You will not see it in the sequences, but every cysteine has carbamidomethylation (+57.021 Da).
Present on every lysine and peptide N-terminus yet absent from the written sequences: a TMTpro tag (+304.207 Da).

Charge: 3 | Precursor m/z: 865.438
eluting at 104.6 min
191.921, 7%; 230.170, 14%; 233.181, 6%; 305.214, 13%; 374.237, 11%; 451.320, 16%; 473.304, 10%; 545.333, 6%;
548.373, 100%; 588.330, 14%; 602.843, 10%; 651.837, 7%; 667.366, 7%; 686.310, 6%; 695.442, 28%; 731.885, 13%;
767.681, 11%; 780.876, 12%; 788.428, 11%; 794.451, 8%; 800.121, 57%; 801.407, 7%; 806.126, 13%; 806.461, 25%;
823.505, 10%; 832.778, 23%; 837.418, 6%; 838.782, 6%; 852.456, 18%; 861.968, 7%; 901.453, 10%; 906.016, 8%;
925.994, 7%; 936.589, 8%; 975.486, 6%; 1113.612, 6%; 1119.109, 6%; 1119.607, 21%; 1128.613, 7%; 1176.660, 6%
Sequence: S(ph)VDKS(ph)DEELQFPK (prob. 99%)
Monoisotopic mass: 2593.2900 Da
Bonds covered: 6 of 12
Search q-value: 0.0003
Protein match: Protein spire homolog 1 (Spire1, Q52KF3)
Protein positions: 520-532
Species: Mus musculus
Measured neutral mass: 2593.292 Da
Residues the ladder does not order: S1-D3, K4-E8
Assigned peaks:
305.214	cleaved tag
451.320	y1
473.304	b2-H3PO4
548.373	y2
588.330	b3-H3PO4
651.837	b6-H3PO4²⁺
686.310	b3
695.442	y3
780.876	b8-H3PO4²⁺
823.505	y4
832.778	prec-H3PO4³⁺
837.418	b9-H3PO4²⁺
901.453	b10-H3PO4²⁺
906.016	y10-H3PO4²⁺
936.589	y5
1176.660	y7-H2O

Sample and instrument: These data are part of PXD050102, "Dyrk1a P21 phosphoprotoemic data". The sample comes from Mus musculus. Recorded for this sample: material: whole brain; time: postnatal day 21; extract: phosphopeptide immunoaffinity enrichment. The sample was digested using trypsin. Precursors were fragmented using HCD; instrument: Orbitrap Fusion.